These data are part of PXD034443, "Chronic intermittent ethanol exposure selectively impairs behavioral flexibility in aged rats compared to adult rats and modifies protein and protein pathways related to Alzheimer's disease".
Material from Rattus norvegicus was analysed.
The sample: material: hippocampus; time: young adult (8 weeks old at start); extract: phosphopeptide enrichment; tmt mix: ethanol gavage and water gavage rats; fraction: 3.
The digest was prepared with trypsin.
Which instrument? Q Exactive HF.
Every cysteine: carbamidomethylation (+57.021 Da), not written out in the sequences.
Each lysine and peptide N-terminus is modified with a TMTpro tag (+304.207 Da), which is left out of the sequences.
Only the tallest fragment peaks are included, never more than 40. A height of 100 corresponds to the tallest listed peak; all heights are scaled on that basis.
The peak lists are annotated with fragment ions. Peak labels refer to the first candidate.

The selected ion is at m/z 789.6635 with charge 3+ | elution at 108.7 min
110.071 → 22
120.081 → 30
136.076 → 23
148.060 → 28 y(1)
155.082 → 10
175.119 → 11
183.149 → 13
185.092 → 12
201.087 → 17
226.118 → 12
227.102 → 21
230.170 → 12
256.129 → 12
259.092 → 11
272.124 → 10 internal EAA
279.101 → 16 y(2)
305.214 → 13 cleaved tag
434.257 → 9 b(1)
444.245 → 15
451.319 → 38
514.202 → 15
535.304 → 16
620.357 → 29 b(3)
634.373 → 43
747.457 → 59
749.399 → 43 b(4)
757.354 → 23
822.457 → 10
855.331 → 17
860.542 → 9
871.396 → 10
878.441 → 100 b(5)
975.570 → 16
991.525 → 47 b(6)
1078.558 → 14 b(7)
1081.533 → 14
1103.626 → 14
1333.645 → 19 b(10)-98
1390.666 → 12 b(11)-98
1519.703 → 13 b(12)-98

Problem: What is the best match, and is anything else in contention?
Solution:
#1 ESVEELSDS[Phospho]AGEEAAEAME (very likely)

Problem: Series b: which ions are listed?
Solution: b1, b3, b4, b5, b6 and b7.

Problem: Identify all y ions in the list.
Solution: y1 and y2.

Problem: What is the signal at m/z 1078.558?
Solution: The peak at m/z 1078.558 comes from b(7), that is, the first 7 residues (ESVEELS), charge 1+.

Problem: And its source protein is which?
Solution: Ribonuclease P/MRP protein subunit POP5 (Pop5, A6J1W1), residues 168 to 186.